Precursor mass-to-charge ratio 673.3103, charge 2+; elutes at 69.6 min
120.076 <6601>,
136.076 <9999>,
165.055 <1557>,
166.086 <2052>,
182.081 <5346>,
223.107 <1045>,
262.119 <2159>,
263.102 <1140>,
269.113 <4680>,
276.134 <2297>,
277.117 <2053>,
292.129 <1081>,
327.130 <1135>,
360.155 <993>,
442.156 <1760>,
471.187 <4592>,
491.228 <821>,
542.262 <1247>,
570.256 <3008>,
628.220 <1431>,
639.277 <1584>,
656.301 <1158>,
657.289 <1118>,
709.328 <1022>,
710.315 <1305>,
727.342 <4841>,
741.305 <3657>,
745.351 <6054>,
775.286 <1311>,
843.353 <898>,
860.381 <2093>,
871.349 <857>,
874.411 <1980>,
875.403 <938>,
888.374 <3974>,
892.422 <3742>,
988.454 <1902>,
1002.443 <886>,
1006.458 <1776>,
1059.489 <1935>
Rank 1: QPFDVSAFNASY, probable
Monoisotopic mass: 1344.5986 Da
Matched intensity: 58%
Cleavages seen: 5 of 11
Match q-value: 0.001
From protein: Cytochrome b-c1 complex subunit 2, mitochondrial (UQCRC2, P22695)
Protein positions: 319-330
Precursor neutral mass: 1344.606 Da
Marked peaks: immonium Y = 136.076, y1 = 182.081, internal FN = 262.119, internal FD = 263.102, y2 = 269.113, internal PFD = 360.155, b4-NH3 = 471.187, b5-NH3 = 570.256, b6-H2O = 656.301, b6-NH3 = 657.289, b7-H2O = 727.342, b7 = 745.351, b8-H2O = 874.411, b8 = 892.422, b9-H2O = 988.454, b9 = 1006.458, b10-H2O = 1059.489

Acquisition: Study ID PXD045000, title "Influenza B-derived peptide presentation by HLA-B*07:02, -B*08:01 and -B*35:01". Sample from Homo sapiens. Undigested sample; no protease applied. Spectra from Q Exactive.